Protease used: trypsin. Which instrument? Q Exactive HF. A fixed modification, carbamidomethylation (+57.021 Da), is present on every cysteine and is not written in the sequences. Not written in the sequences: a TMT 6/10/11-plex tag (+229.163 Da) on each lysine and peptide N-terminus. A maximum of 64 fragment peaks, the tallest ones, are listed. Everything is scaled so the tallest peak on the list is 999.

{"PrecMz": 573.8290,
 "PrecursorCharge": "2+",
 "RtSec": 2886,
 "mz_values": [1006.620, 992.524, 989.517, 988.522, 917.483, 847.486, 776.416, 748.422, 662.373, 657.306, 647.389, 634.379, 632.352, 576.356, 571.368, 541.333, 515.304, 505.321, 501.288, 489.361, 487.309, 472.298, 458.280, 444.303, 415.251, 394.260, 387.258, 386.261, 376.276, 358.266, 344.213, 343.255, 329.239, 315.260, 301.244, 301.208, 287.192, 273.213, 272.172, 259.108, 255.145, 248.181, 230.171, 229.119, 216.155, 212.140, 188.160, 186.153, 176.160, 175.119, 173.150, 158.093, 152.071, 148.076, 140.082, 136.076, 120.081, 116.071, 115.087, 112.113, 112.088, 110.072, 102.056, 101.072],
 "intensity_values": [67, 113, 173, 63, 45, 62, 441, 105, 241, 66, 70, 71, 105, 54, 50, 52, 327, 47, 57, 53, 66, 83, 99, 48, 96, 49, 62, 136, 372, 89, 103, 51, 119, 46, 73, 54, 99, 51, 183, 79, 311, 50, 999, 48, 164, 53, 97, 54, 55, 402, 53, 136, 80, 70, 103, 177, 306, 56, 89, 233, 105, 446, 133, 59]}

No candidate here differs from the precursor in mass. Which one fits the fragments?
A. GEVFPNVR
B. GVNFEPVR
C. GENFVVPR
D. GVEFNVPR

D, that is, GVEFNVPR. b and y ions matched: 5 for A, 4 for B, 4 for C and 8 for D.

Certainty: firm, 99%
Interpreted peaks:
imm. E	102.056
imm. R-NH3	112.088
imm. F	120.081
y1-NH3	158.093
y1	175.119
intact tag	230.171
y2-NH3	255.145
y2	272.172
b1	287.192
a2	358.266
b2	386.261
a3	487.309
b3	515.304
y5	632.352
a4	634.379
b4	662.373
a5	748.422
b5	776.416